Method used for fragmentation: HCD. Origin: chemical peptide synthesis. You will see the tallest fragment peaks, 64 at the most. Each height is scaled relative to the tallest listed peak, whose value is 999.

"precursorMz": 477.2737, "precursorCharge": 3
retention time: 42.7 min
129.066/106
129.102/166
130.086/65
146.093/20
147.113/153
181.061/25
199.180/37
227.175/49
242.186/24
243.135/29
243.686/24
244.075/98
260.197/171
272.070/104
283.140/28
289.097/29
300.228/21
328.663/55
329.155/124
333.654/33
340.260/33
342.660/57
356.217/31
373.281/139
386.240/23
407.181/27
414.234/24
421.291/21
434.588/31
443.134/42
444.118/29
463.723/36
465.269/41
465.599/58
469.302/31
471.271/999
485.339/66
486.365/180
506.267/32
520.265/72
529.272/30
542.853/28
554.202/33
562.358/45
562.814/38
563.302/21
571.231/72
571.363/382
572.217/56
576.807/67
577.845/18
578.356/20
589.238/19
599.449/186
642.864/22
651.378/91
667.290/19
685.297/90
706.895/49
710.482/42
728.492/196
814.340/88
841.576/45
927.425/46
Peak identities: 147.11 = y1 +K | 260.20 = y2 +L | 373.28 = y3 +I | 486.37 = y4 +L | 243.69 = y4++ | 599.45 = y5 +L | 300.23 = y5++ | 728.49 = y6 +E | 841.58 = y7 +I | 421.29 = y7++ | 485.34 = y8++ +K | 542.85 = y9++ +D | 571.36 = y10++ +G | 651.38 = y11++ +C[Carbamidomethyl] | 434.59 = y11+++ | 289.10 = b2 +QC[Carbamidomethyl] | 589.24 = b5 +GDK | 529.27 = b9++ | 129.10 = y1-H2O | 130.09 = y1-NH3 | 242.19 = y2-H2O | 710.48 = y6-H2O | 562.36 = y10-H2O++ | 642.86 = y11-NH3++ | 272.07 = b2-NH3 | 443.13 = b4-H2O | 444.12 = b4-NH3 | 571.23 = b5-H2O | 572.22 = b5-NH3 | 685.30 = b6-NH3 | 342.66 = b6-H2O++ | 814.34 = b7-NH3 | 407.18 = b7-H2O++ | 927.43 = b8-NH3 | 463.72 = b8-H2O++ | 520.27 = b9-H2O++ | 576.81 = b10-H2O++ | 471.27 = prec-H2O+++ | 199.18 = LL-CO internal | 227.18 = LL internal | 243.14 = IE internal | 340.26 = LLI internal | 356.22 = IEL internal | 414.23 = GDKI internal | 469.30 = IELL internal
Potential peptides:
* QC[Carbamidomethyl]GDKIELLILK, 99%
Modified residues: carbamidomethylation on C2
Elemental formula: C63H112N16O19S
Monoisotopic mass: 1428.8010 Da
Precursor error: -1.2 ppm
Matched intensity: 83%
Bond coverage: 11 of 11
Order taken from the database: none